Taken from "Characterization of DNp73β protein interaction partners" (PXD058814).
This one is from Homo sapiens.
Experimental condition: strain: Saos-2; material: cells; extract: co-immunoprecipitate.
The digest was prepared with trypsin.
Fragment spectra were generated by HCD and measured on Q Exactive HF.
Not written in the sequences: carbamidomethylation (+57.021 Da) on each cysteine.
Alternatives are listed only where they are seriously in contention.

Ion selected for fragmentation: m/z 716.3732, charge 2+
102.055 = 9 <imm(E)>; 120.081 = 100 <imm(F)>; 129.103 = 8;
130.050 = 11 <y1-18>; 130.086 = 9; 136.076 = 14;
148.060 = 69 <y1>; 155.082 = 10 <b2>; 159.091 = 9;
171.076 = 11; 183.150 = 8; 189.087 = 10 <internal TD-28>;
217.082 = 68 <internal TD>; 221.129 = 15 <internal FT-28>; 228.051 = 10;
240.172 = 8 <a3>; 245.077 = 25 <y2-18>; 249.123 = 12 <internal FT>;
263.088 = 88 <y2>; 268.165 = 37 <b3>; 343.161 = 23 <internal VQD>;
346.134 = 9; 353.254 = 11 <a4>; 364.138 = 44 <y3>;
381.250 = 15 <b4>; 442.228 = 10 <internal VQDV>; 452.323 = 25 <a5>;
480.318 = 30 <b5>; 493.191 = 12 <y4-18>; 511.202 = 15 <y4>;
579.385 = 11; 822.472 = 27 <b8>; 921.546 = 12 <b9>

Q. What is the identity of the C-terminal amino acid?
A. E, glutamate.

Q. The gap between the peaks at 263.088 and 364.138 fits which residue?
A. Observed 101.050, residue mass 101.048, matched to threonine (T).

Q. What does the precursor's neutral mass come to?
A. 1430.732 Da, calculated as (m/z − 1.00728) × 2.

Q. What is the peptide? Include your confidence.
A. GPLLVQDVVFTDE (prob. 99%)

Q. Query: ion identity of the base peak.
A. Assignment for m/z 120.081: imm(F), i.e. the immonium ion of phenylalanine.